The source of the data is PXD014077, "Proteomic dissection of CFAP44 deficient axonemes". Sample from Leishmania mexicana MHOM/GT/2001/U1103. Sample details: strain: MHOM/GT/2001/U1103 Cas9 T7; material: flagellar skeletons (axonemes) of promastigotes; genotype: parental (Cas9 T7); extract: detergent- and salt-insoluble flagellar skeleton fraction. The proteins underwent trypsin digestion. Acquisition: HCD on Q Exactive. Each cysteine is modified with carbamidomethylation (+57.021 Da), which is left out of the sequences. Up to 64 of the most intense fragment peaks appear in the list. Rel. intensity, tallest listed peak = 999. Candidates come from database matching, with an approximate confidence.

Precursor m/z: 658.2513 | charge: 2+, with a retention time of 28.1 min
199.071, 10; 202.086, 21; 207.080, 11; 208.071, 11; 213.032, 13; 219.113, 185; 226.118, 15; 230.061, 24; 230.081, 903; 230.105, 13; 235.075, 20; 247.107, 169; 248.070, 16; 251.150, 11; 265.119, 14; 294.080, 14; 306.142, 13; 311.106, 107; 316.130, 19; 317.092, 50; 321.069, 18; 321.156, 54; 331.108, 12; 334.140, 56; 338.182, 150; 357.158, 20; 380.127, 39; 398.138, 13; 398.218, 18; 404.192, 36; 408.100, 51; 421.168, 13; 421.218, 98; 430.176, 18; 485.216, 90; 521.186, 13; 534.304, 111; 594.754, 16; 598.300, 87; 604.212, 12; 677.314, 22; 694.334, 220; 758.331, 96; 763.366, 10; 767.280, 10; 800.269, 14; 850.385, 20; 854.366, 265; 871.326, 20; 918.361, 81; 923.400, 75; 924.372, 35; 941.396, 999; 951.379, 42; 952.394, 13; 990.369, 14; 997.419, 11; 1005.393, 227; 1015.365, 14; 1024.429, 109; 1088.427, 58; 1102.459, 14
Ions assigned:
338.182 → y2
485.216 → y3
598.300 → y4
758.331 → y5
918.361 → y6
1005.393 → y7
311.106 → b2
398.138 → b3
321.156 → y2-NH3
421.218 → y3-CH4SO
534.304 → y4-CH4SO
694.334 → y5-CH4SO
854.366 → y6-CH4SO
941.396 → y7-CH4SO
1088.427 → y8-CH4SO
247.107 → b2-CH4SO
334.140 → b3-CH4SO
380.127 → b3-H2O
767.280 → b6-CH4SO
Candidates:
* YM[+15.9949]SCCLM[+15.9949]YR | 0.99
Modifications: oxidation on M2 and oxidation on M7 | Chemical formula: C53H82N14O17S4 | Monoisotopic mass: 1314.4865 Da | Mass error: +1.2 ppm | Explained intensity: 59% | Bonds covered: 6 of 8 | Precursor neutral mass: 1314.488 Da | Stretches of unproven order: Y1-M2, Y8-R9